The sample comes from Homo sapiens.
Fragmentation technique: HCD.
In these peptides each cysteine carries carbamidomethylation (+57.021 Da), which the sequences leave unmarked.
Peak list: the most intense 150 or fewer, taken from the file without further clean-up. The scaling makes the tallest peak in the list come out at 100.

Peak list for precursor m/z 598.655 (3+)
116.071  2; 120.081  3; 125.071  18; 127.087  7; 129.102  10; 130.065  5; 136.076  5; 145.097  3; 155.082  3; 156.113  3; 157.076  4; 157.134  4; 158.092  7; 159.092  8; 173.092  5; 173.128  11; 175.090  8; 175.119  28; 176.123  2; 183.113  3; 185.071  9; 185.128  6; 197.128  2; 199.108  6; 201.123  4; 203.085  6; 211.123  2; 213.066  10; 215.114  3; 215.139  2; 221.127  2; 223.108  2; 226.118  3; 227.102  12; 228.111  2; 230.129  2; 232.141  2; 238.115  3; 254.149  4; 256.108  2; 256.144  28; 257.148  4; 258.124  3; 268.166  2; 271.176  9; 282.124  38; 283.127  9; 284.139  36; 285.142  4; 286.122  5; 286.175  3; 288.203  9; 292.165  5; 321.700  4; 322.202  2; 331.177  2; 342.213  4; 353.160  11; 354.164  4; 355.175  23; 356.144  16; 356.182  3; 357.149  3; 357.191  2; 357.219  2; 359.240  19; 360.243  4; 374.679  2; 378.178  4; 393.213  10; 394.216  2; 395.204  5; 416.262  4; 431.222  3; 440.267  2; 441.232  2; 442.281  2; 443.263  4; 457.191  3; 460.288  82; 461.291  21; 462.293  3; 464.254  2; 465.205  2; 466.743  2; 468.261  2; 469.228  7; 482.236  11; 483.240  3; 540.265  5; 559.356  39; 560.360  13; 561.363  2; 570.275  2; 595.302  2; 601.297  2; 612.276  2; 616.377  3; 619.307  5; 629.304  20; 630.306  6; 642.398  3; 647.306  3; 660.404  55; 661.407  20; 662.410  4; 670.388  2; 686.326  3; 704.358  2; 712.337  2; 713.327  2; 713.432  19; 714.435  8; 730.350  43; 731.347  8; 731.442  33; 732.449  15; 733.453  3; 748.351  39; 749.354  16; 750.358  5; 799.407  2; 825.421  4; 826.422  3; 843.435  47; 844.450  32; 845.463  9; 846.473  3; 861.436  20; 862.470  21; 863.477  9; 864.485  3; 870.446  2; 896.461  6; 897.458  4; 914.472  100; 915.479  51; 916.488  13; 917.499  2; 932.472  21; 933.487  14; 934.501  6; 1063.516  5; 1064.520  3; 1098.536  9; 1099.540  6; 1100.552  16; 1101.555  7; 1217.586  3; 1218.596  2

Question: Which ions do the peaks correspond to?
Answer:
y1	175.12
y2	288.20
y3	359.24
y4	460.29
y5	559.36
y6	660.40
y7	731.44
b2	292.17
b3	393.21
b5	619.31
b6	748.35
b6^2	374.68
b7	861.44
b7^2	431.22
b8	932.47
b8^2	466.74
b9	1063.52
y1-17	158.09
y2-17	271.18
y3-17	342.21
y4-18	442.28
y4-17	443.26
y6-18	642.40
y6-18^2	321.70
y7-18	713.43
y7-18^2	357.22
b5-18	601.30
b11-18	1217.59
internal AT-28	145.10
internal AT-18	155.08
internal IA-28	157.13
internal AT	173.09
internal TV-28	173.13
internal AM-28	175.09
internal TV-18	183.11
internal IA	185.13
internal TP	199.11
internal TV	201.12
internal AM	203.09
internal PE	227.10
internal TAL-18	268.17
internal TAL	286.18
internal PEE	356.14
internal TPEE	457.19
internal PEEI	469.23
internal PEEIA	540.27
imm. Y	136.08
y1 iso1	176.12
y6-18^2 iso1	322.20
internal PEE iso1	357.15
y3 iso1	360.24
b3 iso1	394.22
y4 iso1	461.29
y4 iso2	462.29
y5 iso1	560.36
y5 iso2	561.36
y6 iso1	661.41
y6 iso2	662.41
y7-18 iso1	714.44
y7 iso1	732.45
y7 iso2	733.45
b6 iso1	749.35
b6 iso2	750.36
b9 iso1	1064.52
b11-18 iso1	1218.60

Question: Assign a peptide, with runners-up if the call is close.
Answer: KYTPEEIAMATVTALR
Chance of being right: 0.99
Other candidates: none found